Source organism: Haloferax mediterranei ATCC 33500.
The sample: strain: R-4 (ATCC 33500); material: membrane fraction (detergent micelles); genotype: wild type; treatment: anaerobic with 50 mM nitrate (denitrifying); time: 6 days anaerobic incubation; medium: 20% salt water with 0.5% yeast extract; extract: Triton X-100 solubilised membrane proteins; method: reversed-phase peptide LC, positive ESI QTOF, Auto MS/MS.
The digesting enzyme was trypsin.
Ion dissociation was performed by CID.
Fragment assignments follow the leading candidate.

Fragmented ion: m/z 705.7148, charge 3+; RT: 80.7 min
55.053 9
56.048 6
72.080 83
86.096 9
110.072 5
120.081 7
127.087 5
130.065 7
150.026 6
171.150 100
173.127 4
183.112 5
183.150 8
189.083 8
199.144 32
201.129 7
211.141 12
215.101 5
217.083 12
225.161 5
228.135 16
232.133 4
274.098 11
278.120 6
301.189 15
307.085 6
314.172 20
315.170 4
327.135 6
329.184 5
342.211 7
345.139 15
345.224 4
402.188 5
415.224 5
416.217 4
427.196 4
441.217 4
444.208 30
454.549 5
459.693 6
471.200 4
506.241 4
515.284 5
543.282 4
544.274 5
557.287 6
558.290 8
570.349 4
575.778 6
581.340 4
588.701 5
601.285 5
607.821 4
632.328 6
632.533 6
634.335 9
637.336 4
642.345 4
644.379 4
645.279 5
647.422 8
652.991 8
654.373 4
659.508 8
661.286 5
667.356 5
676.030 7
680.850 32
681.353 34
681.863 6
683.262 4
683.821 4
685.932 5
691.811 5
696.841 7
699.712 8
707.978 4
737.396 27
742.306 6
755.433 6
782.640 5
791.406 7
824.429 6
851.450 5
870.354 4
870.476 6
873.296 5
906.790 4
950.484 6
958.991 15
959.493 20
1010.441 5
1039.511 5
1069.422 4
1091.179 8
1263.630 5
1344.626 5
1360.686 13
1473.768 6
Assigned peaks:
72.080,Imm-V
86.096,Imm-L/I
110.072,Imm-H
171.150,a2
199.144,b2
215.101,int VD
217.083,int DT
228.135,int GAV
314.172,b3
327.135,int YY
345.139,int DTGA
345.224,y3
415.224,b4
515.284,a6
543.282,b6
575.778,y9 2+
632.328,y10 2+
642.345,b7
680.850,y11 2+
681.353,y11 2+ 13C
699.712,parent-H2O 3+
737.396,y12 2+
755.433,b8
824.429,y7
950.484,y17-NH3 2+
958.991,y17 2+
959.493,y17 2+ 13C
1263.630,y10
1360.686,y11
1473.768,y12
Top candidate: VVDTGAVIPLYYNEHVLGR - 99%
PTMs: none | Elemental formula: C97H151N25O28 | Monoisotopic mass: 2114.1160 Da | Mass error: +3.1 ppm | Intensity explained: 54% | Cleavages seen: 10 of 18 | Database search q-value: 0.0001 | Order not shown by the fragments: G5-A6, N13-V16, L17-R19